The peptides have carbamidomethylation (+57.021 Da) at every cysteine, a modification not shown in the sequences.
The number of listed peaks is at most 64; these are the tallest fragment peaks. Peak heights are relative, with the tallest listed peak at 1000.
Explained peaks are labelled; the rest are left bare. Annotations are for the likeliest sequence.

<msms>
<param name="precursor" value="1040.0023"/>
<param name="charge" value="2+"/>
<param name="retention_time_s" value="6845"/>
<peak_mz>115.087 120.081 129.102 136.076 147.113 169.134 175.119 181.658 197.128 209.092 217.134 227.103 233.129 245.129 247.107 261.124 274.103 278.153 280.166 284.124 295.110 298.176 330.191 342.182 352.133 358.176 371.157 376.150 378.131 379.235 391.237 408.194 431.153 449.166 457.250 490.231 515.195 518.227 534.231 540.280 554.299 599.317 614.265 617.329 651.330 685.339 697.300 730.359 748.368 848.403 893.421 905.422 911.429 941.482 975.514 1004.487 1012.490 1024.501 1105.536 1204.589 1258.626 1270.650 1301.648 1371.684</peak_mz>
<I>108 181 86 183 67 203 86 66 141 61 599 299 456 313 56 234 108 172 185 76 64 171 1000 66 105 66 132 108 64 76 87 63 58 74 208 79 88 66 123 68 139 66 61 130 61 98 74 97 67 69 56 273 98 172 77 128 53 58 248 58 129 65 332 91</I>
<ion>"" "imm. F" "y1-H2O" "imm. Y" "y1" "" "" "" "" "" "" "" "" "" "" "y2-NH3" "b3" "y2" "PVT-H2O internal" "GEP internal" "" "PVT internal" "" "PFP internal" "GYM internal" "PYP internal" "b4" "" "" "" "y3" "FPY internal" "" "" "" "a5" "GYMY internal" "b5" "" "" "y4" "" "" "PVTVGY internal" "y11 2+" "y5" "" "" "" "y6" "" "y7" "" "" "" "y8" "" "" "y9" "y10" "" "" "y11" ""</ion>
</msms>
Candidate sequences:
- SGEPFPYPVTVGYMYIMK - 0.99
Molecular formula: C99H143N19O26S2
Theoretical neutral mass: 2077.9893 Da
Precursor mass error: +0.4 ppm
Protein match: DNA-directed RNA polymerase subunit beta (rpoB, P9WGY9)
Residues: 1015-1032
Taxon: Mycobacterium tuberculosis
Observed mass: 2077.990 Da

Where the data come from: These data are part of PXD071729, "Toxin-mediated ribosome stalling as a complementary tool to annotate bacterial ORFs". Origin (species): Mycobacterium tuberculosis H37Rv. Protein digestion was performed with trypsin. These spectra were measured on Orbitrap Eclipse.